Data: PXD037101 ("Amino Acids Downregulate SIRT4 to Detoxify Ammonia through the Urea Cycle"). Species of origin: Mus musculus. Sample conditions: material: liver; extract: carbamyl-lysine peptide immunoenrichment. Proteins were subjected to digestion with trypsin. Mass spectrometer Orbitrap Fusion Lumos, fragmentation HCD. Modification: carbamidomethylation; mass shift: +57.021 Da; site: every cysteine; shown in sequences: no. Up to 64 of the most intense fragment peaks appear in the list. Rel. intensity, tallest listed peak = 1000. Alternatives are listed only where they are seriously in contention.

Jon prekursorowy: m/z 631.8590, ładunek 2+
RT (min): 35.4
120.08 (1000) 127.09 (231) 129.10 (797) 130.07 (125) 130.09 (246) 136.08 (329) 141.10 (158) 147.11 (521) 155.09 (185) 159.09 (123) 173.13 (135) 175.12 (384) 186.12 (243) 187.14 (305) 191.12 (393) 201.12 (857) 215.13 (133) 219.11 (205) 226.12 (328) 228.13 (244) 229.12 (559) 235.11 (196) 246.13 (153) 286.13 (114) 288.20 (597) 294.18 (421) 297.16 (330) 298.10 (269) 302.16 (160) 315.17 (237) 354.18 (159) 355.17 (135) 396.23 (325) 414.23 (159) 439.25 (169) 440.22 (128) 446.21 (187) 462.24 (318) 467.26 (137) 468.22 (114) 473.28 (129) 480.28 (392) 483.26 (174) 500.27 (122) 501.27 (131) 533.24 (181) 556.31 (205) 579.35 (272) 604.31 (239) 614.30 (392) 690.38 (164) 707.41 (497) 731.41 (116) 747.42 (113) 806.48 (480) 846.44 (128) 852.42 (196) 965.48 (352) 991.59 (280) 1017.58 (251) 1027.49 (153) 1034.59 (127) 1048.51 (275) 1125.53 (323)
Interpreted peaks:
ion	m/z
y1	147.11
y2	294.18
y4	480.28
y5	579.35
y6	707.41
y7	806.48
y9	1034.59
b2	229.12
b5	556.31
y1-H2O	129.10
y1-NH3	130.09
y6-NH3	690.38
y9-NH3	1017.58
b4-NH3	440.22
a2	201.12
internal QVS-H2O	297.16
internal QVS	315.17
internal VQVS	414.23
immonium F	120.08
Leading candidate: VEGK(+43.01)VQVSVFK
Estimated probability: 90%
Theoretical neutral mass: 1261.7030 Da; Error: +0.3 ppm; Matched intensity: 44%; Bond coverage: 7 of 10; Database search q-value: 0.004; Observed mass: 1261.703 Da